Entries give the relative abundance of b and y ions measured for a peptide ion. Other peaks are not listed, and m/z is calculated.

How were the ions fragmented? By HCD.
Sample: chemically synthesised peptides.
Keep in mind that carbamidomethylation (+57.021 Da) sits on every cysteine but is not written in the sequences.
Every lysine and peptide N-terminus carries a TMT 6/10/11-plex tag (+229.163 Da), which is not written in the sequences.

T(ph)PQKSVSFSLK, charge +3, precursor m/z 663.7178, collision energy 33
376.276	19	y1
411.184	54	b1
489.360	4	y2
497.280	6	b4++
540.796	2	b5++
590.331	5	b6++
633.847	2	b7++
677.429	7	y8++
707.381	1	b8++
723.460	6	y4
741.458	3	y9++
750.897	1	b9++
789.985	100	y10++
807.439	2	b10++
810.492	12	y5
909.561	3	y6
993.553	1	b4
996.593	2	y7

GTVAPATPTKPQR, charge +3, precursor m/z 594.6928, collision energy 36
175.119	29	y1
287.192	6	b1
379.248	3	y4++
388.239	14	b2
400.230	21	y3
429.772	1	y5++
478.298	44	y6++
487.308	38	b3
528.822	13	y7++
558.345	100	b4
564.340	1	y8++
612.867	41	y9++
648.385	21	y10++
655.398	4	b5
691.924	27	b10++
697.919	6	y11++
726.435	35	b6
748.443	5	y12++
757.488	4	y4
804.480	20	b12++
827.482	22	b7
858.536	7	y5
955.589	53	y6
1025.583	2	b9
1056.636	8	y7
1127.673	8	y8
1224.726	38	y9
1295.763	9	y10
1394.832	2	y11

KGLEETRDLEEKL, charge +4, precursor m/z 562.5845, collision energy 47
132.102	5	y1
294.218	23	b1++
322.728	32	b2++
379.270	36	b3++
443.792	100	b4++
463.270	19	b8+++
489.360	61	y2
508.313	74	b5++
543.979	5	b10+++
558.837	26	b6++
587.428	11	b1
616.856	34	y8++
618.402	47	y3
636.887	5	b7++
694.401	14	b8++
747.445	38	y4
802.441	6	y11++
830.951	5	y12++
860.529	23	y5
879.986	6	b11++
886.576	8	b4
975.556	13	y6

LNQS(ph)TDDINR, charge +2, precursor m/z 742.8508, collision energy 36
175.119	81	y1
289.162	14	y2
343.254	36	b1
402.246	100	y3
457.297	31	b2
517.273	61	y4
585.356	20	b3
632.300	5	y5
733.348	8	y6
1083.456	2	b7

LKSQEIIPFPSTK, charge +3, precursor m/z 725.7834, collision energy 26
331.208	11	y4++
376.276	1	y1
404.742	2	y5++
453.268	13	y6++
458.305	1	b4++
477.323	1	y2
509.810	4	y7++
522.826	10	b5++
564.355	2	y3
579.368	32	b6++
635.910	100	b7++
661.408	26	y4
684.437	5	b8++
757.971	15	b9++
808.477	4	y5
905.529	46	y6
1018.613	3	y7
1157.729	3	b6
1270.813	11	b7

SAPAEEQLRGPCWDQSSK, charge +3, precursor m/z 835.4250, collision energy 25
317.202	14	b1
388.239	43	b2
606.333	29	b9++
678.398	57	y4
685.372	14	b5
814.414	29	b6
845.930	14	y12++
910.452	29	y13++
913.938	100	b14++
1059.018	43	y16++

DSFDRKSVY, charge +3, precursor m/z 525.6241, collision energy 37
182.081	19	y1
281.150	4	y2
345.197	41	b1
425.716	16	b5++
432.229	48	b2
441.274	62	y5++
498.787	4	y6++
572.322	4	y7++
579.298	42	b3
604.345	8	b6++
615.838	100	y8++
647.861	2	b7++
694.325	76	b4
725.440	20	y4
850.426	11	b5

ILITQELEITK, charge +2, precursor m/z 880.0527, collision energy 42
343.254	99	b1
376.276	39	y1
456.338	100	b2
477.323	40	y2
569.422	36	b3
590.407	23	y3
670.470	15	b4
719.450	12	y4
798.529	11	b5
832.534	11	y5
927.571	19	b6
961.577	7	y6
1040.655	7	b7
1089.635	3	y7
1169.698	8	b8
1190.683	6	y8
1282.782	2	b9
1303.767	2	y9
1416.851	2	y10

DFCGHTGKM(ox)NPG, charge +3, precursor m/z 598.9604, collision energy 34
173.092	79	y2
287.135	10	y3
345.197	25	b1
423.692	90	b5++
434.170	3	y4
474.216	57	b6++
475.252	6	y7++
492.266	13	b2
502.727	13	b7++
543.782	6	y8++
572.293	100	y9++
652.296	27	b3
681.355	27	b8++
709.318	81	b4
725.842	5	y11++
754.873	6	b9++
791.428	3	y5
811.895	13	b10++
846.377	22	b5
848.450	17	y6
947.424	2	b6
949.497	19	y7

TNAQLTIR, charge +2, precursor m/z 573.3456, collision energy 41
175.119	99	y1
288.203	13	y2
331.218	17	b1
389.251	7	y3
445.261	34	b2
502.335	8	y4
516.298	46	b3
630.393	6	y5
644.357	100	b4
701.430	12	y6
757.441	37	b5
815.473	26	y7
858.488	26	b6

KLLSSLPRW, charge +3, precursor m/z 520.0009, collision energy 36
205.097	9	y1
294.218	19	b1++
350.760	28	b2++
407.302	31	b3++
450.818	25	b4++
494.334	100	b5++
550.876	85	b6++
599.402	14	b7++
658.367	13	y5
745.399	46	y6
858.483	24	y7
971.567	24	y8
987.660	9	b5
1100.744	6	b6